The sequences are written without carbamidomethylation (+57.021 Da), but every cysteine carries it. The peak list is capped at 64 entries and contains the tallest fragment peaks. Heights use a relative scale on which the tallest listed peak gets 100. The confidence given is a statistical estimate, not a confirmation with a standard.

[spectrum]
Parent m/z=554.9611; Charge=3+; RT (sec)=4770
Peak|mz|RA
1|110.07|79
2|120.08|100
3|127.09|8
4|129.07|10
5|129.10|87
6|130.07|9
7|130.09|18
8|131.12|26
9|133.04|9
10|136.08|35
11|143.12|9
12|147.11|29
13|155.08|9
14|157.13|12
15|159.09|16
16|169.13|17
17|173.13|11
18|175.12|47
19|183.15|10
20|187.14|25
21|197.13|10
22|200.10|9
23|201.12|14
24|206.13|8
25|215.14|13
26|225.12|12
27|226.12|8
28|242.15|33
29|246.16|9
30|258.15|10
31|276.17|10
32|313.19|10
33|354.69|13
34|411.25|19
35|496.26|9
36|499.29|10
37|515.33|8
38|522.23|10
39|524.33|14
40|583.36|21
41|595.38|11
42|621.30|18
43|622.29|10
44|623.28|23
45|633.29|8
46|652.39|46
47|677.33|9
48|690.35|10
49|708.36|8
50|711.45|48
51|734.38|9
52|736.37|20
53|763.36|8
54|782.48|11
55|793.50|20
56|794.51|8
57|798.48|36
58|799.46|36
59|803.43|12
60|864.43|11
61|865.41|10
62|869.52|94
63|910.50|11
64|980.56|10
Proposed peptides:
1. LEHGEGLQFGAIHVR [firm, 99%]
Modifications: none
Calculated monoisotopic mass: 1661.8638 Da
Explained intensity: 36%
Bonds covered: 7 of 14
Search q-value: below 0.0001
Observed mass: 1661.861 Da
Order not fixed by the main ion series: L1-G6, G10-A11, H13-V14
Matched peaks:
| m/z | ion |
|---|---|
| 120.08 | immonium F |
| 110.07 | immonium H |
| 175.12 | y(1) |
| 652.39 | y(6) |
| 799.46 | y(7) |
| 242.15 | internal GAI |
| 623.28 | b(6) |
| 736.37 | b(7) |
| 411.25 | y(3) |
| 524.33 | y(4) |
| 215.14 | a(2) |
| 225.12 | b(2)-H2O |
| 864.43 | b(8) |
| 910.50 | y(8)-NH3 |
| 206.13 | y(3)(2+) |

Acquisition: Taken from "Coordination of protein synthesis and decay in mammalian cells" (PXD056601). Source species: Mus musculus. The peptides result from digestion with trypsin. Precursors were fragmented using HCD; instrument: Orbitrap Exploris 480.